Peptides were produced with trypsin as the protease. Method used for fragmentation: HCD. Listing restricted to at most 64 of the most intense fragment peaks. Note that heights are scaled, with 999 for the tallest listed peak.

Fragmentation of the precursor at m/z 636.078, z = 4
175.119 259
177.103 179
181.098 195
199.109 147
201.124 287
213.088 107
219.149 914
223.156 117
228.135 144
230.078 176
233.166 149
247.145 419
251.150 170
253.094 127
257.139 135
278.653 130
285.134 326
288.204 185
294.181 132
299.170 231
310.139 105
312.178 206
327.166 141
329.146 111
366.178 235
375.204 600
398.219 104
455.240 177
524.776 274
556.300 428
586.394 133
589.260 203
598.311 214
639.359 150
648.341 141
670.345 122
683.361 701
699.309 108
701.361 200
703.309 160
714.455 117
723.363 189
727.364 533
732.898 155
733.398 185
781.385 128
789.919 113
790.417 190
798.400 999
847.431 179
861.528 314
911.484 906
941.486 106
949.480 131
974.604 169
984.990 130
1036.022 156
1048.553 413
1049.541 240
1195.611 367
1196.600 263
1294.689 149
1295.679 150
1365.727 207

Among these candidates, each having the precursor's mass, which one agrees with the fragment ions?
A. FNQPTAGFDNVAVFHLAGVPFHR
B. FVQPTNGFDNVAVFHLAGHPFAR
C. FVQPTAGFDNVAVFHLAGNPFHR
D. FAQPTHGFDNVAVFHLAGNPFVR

Option C: FVQPTAGFDNVAVFHLAGNPFHR. Tally of matched b and y ions: 4 for A, 4 for B, 23 for C and 2 for D.

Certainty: secure, 99%
Interpreted peaks:
  175.119 y1
  181.098 int PT-H2O
  199.109 int PT
  219.149 a2
  223.156 int HL-CO
  228.135 int VQ
  230.078 int DN
  247.145 b2
  251.150 int HL
  257.139 int FH-CO
  278.653 y4^2
  285.134 int FH
  312.178 y2
  327.166 y5-NH3^2
  329.146 int DNV
  375.204 b3
  398.219 int FHL
  455.240 int AVFH
  524.776 y9^2
  556.300 y4
  589.260 int PTAGFD
  598.311 y10^2
  670.345 y5
  683.361 y12^2
  701.361 b7
  727.364 y6
  732.898 y13^2
  733.398 y13^2 13C
  781.385 y7-NH3
  789.919 y14^2
  790.417 y14^2 13C
  798.400 y7
  847.431 y15^2
  911.484 y8
  949.480 y17^2
  984.990 y18^2
  1048.553 y9
  1195.611 y10
  1294.689 y11
  1365.727 y12